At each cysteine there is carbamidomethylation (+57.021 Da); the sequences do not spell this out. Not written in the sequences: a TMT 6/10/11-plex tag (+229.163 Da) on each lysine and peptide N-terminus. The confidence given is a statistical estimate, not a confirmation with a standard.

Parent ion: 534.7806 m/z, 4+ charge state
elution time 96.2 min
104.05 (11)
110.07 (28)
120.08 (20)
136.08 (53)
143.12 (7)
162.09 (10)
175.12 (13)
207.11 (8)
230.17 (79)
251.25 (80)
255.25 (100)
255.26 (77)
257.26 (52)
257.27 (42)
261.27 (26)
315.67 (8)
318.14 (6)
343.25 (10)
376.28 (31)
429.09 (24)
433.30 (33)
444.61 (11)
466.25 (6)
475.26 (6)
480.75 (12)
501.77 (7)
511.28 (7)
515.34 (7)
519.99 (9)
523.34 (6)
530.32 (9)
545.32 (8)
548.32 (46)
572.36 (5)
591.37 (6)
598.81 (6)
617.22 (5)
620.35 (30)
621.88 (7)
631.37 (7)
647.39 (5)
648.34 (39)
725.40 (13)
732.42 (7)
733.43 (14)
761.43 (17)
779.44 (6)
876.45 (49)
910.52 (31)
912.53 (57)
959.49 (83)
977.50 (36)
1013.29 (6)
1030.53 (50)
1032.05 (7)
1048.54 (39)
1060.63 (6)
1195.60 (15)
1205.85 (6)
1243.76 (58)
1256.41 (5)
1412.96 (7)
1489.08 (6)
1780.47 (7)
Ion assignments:
ion	m/z
Imm-M	104.05
Imm-H	110.07
Imm-F	120.08
Imm-Y	136.08
cleaved tag	230.17
b4-H2O++	315.67
y1	376.28
y2	433.30
b3	511.28
y3	548.32
a4	620.35
y4	647.39
b4	648.34
a5	733.43
b5	761.43
b6	876.45
b7-H2O	959.49
b7	977.50
b8-H2O	1030.53
b8	1048.54
b9	1195.60
Best hit: GHSHLDTAFMYVDGK
Posterior probability: 99%
Precursor error: +2.7 ppm; Intensity explained: 47%; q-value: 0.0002; Source protein: Aldo-keto reductase family 7, member A3 (aflatoxin aldehyde reductase) (A0A3Q2GI98)

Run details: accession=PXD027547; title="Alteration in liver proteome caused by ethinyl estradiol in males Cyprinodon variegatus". The sample originates from Cyprinodon variegatus. Sample conditions: run type: fraction series; material: liver; sex: male; TMT mix: 5 ethinyl estradiol 100 ng/L pools and 5 solvent control (DMSO) pools; time: 7 days exposure. Peptides were generated by digestion with trypsin. What were the spectra measured on? LTQ Orbitrap Elite.